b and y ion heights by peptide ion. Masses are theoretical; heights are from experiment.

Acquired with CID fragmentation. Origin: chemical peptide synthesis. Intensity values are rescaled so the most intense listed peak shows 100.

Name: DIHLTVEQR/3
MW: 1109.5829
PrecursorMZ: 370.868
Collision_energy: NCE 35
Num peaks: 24
152.092 1 y2^2
175.119 6 y1
216.614 12 y3^2
229.118 6 b2
240.134 1 b4^2
266.148 18 y4^2
290.658 18 b5^2
303.178 33 y2
316.672 1 y5^2
340.192 20 b6^2
366.177 1 b3
373.214 1 y6^2
404.714 17 b7^2
432.220 100 y3
441.743 19 y7^2
468.743 2 b8^2
479.261 2 b4
498.285 1 y8^2
531.289 15 y4
580.309 30 b5
632.336 1 y5
679.377 7 b6
745.420 1 y6
808.420 1 b7

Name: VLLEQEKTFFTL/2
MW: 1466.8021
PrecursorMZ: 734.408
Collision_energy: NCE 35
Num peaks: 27
213.160 7 b2
233.150 26 y2
326.244 8 b3
380.218 17 y3
443.239 2 y7^2
455.286 14 b4
471.269 1 b8^2
507.269 1 y8^2
527.286 5 y4
544.803 5 b9^2
583.345 14 b5
618.337 8 b10^2
628.332 48 y10^2
628.334 48 y5
668.861 82 b11^2
684.874 9 y11^2
712.388 50 b6
756.429 25 y6
840.483 13 b7
885.472 25 y7
941.530 20 b8
1013.530 19 y8
1088.599 45 b9
1142.573 22 y9
1235.667 100 b10
1255.657 15 y10
1336.715 3 b11

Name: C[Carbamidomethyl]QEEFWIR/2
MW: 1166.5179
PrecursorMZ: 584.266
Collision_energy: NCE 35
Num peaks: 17
175.119 7 y1
288.203 22 y2
289.096 27 b2
311.179 1 y4^2
375.700 1 y5^2
418.139 17 b3
440.222 1 y6^2
474.282 48 y3
504.251 1 y7^2
547.182 14 b4
621.351 48 y4
694.250 8 b5
750.393 46 y5
879.436 100 y6
880.329 46 b6
993.413 9 b7
1007.495 3 y7

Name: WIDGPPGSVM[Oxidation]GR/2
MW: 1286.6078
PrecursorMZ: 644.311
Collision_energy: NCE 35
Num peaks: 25
232.140 2 y2
300.171 14 b2
360.179 1 y7^2
379.176 5 y3
408.705 19 y8^2
415.198 12 b3
437.216 4 y9^2
472.219 13 b4
478.244 4 y4
494.729 5 y10^2
551.271 7 y11^2
565.276 5 y5
569.272 6 b5
622.298 12 y6
666.325 1 b6
719.350 17 y7
723.346 2 b7
810.378 3 b8
816.403 42 y8
873.425 38 y9
909.446 4 b9
988.452 100 y10
1056.482 3 b10
1101.536 2 y11
1113.503 2 b11

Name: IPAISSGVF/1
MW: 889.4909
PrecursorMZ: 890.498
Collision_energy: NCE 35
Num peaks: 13
265.155 1 y2
282.181 9 b3
322.176 1 y3
395.265 9 b4
409.208 2 y4
482.297 6 b5
496.240 2 y5
569.329 3 b6
609.324 4 y6
626.351 16 b7
680.361 2 y7
725.419 100 b8
777.414 9 y8

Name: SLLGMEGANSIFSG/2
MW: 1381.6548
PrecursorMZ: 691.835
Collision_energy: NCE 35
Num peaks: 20
201.123 3 b2
310.140 34 y3
314.207 12 b3
371.229 13 b4
423.224 11 y4
502.269 49 b5
510.256 19 y5
624.299 44 y6
631.312 52 b6
695.336 1 y7
752.357 38 y8
759.371 22 b8
873.413 22 b9
881.400 67 y9
960.445 11 b10
1012.440 8 y10
1069.462 42 y11
1073.530 100 b11
1182.546 5 y12
1220.598 61 b12